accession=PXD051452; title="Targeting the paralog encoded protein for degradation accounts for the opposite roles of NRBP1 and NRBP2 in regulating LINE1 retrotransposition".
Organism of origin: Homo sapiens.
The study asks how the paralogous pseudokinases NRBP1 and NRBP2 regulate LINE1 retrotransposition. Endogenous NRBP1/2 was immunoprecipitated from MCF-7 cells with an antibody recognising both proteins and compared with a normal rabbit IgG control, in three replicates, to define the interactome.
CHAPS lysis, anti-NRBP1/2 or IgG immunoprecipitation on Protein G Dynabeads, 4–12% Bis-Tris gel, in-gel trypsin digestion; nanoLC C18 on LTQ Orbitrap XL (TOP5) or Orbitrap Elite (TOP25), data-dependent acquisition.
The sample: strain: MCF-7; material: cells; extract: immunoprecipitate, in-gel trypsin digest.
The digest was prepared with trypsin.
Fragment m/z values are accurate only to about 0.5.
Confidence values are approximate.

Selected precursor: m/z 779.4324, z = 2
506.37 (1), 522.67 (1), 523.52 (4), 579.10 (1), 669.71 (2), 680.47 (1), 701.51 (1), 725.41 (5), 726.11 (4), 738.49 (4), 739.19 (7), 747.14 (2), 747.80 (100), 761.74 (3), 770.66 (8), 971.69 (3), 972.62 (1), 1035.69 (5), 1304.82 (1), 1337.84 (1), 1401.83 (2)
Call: RPPGDIM(+15.99)FLLVQR
ID confidence: 90%
Runners-up: none
Modifications: oxidation on M7
Molecular formula: C70H116N20O18S
Mass error: +0.3 ppm
Intensity explained: 12%
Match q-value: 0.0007
Protein: Ubiquitin carboxyl-terminal hydrolase 39 (USP39, Q53GS9)
Location: 264-276
Measured neutral mass: 1556.850 Da
Stretches of unproven order: R1-D5, I6-R13
Fragment matches:
506.37 b5-NH3
523.52 b5
770.66 precursor-H2O 2+
1035.69 y8